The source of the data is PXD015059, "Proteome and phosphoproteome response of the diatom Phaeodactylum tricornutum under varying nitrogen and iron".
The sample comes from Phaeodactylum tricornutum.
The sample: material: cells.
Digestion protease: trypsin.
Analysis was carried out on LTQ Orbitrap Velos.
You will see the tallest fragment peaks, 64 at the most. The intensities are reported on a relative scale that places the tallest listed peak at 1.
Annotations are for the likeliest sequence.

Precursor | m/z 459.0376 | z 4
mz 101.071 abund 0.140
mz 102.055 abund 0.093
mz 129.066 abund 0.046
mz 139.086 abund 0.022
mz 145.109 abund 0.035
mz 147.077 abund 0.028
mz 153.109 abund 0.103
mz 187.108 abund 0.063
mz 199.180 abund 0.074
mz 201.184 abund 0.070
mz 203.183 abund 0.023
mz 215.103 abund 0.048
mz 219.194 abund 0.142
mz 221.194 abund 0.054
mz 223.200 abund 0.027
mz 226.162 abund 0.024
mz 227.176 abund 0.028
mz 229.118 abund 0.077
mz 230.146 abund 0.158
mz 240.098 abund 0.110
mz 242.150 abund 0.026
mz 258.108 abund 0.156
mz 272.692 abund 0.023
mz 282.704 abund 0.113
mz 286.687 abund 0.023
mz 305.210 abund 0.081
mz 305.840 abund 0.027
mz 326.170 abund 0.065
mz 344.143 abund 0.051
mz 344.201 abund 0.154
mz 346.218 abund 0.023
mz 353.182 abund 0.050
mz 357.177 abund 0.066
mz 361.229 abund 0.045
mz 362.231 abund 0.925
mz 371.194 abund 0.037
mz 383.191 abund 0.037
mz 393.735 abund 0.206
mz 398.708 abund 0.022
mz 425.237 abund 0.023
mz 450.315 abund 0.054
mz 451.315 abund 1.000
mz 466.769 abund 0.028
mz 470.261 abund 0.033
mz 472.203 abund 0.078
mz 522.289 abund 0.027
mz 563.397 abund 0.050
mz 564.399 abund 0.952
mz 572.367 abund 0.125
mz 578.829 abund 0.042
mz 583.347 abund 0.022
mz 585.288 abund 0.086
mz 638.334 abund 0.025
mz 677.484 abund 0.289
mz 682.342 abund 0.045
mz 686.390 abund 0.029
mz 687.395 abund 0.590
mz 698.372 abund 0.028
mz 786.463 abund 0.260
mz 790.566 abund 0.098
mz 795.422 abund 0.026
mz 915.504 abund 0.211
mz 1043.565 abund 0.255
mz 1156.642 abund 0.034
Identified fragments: 451.315 y1 | 226.162 y1 2+ | 564.399 y2 | 282.704 y2 2+ | 677.484 y3 | 790.566 y4 | 362.231 b1 | 572.367 b3 | 687.395 b4 | 786.463 b5 | 915.504 b6 | 1043.565 b7 | 1156.642 b8 | 187.108 int. DV-CO | 199.180 int. LL-CO | 215.103 int. DV | 227.176 int. LL | 229.118 int. LD | 240.098 int. EQ-H2O | 242.150 int. QL | 258.108 int. EQ | 326.170 int. PLD | 344.143 int. DVE | 357.177 int. VEQ | 425.237 int. PLDV | 470.261 int. VEQL | 472.203 int. DVEQ | 682.342 int. PLDVEQ | 101.071 Imm-Q | 102.055 Imm-E | 305.210 tag ion
Possible identities:
1) (itraq8)-GPLDVEQLLLK(itraq8) (confident)
PTMs: an iTRAQ 8-plex tag on the N-terminus and an iTRAQ 8-plex tag on K11
Chemical formula: C70[13C]14H145N19[15N]2O23
Precursor mass error: -1.1 ppm
Matched intensity: 78%
Bond coverage: 9 of 10
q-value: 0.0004
Protein: AAA+ ATPase domain-containing protein (PHATRDRAFT_42434, B7FR99)
Species: Phaeodactylum tricornutum
Measured neutral mass: 1832.121 Da
Order not fixed by the main ion series: P2-L3